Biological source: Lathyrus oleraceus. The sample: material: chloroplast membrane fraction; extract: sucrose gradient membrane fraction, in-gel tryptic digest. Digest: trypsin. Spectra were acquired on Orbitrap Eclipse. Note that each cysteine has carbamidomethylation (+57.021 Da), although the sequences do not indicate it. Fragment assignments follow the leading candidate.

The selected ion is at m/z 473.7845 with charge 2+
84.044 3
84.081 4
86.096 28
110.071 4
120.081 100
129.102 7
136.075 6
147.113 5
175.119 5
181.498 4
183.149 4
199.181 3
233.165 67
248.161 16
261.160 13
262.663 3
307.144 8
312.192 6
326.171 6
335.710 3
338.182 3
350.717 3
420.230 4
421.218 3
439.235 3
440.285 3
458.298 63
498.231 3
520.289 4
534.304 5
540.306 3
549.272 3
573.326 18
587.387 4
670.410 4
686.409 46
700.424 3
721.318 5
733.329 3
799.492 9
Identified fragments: imm. K-NH3 84.081 | imm. L/I 86.096 | imm. F 120.081 | y1-H2O 129.102 | y1 147.113 | a2 233.165 | y2 248.161 | b2 261.160 | internal PIT 312.192 | internal IDP 326.171 | y4-H2O 440.285 | y4 458.298 | y5 573.326 | y6 686.409 | y7 799.492
Match: FLIDPITK (99%)
Modified residues: none
Chemical formula: C46H75N9O12
Error: +1.0 ppm
Explained intensity: 80%
Backbone bonds with an ion: 6 of 7
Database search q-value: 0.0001
Source protein: magnesium chelatase (KIW84_062817, A0A9D4W9D3)
Residues: 374-381
Measured neutral mass: 945.554 Da